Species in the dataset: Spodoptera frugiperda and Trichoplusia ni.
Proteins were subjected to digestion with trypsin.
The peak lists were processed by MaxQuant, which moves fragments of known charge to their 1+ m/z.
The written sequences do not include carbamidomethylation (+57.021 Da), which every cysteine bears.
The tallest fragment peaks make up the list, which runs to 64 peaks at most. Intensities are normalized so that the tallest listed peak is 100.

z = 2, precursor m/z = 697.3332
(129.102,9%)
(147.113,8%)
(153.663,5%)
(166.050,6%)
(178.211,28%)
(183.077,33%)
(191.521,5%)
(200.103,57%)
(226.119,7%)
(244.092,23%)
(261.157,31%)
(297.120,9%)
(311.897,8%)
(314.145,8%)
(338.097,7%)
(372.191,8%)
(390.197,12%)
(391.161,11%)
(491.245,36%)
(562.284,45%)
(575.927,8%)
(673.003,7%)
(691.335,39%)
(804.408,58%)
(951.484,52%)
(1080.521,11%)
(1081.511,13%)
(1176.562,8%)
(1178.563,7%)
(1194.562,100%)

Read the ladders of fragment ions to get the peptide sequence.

Given a precursor m/z of 697.3332 and a charge of 2+, the neutral mass equals 1392.652 Da.

y ladder, starting at 19.018 for water plus a proton, read from the C-terminus:
y1 147.113: +128.095 = K
y2 261.157: +114.044 = N
y3 390.197: +129.040 = E
y4 491.245: +101.048 = T
y5 562.284: +71.039 = A
y6 691.335: +129.051 = E
y7 804.408: +113.073 = L/I
y8 951.484: +147.076 = F
y9 1080.521: +129.037 = E
y10 1194.562: +114.041 = N
How far from the last y ion to MH+? 199.10 = a gap consistent with A + Q

b ladder as read from the N-terminus, with a proton (1.007) as the base:
b2 200.103: +199.096 = a gap consistent with A + Q
b3 314.145: +114.042 = N

Putting the steps together: <gap 199.096>NEFLEATENK. This is not a full sequence. Each L may be isoleucine.

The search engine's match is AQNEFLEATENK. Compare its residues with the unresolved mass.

199.096 Da is AQ, whose residues add up to 199.096.
Total: 1392.652 Da calculated, 1392.652 Da from the precursor.

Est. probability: 0.99
Fragment annotation: y10 (1194.562) | y7 (804.408) | b2 (200.103) | y8 (951.484) | y5 (562.284) | y6 (691.335) | y4 (491.245) | b2-17 (183.077) | y2 (261.157) | internal NE (244.092) | y3 (390.197) | y9 (1080.521) | internal NEF (391.161) | y1-18 (129.102) | b3-17 (297.120) | b3 (314.145) | y10-18 (1176.562) | y1 (147.113) | y3-18 (372.191)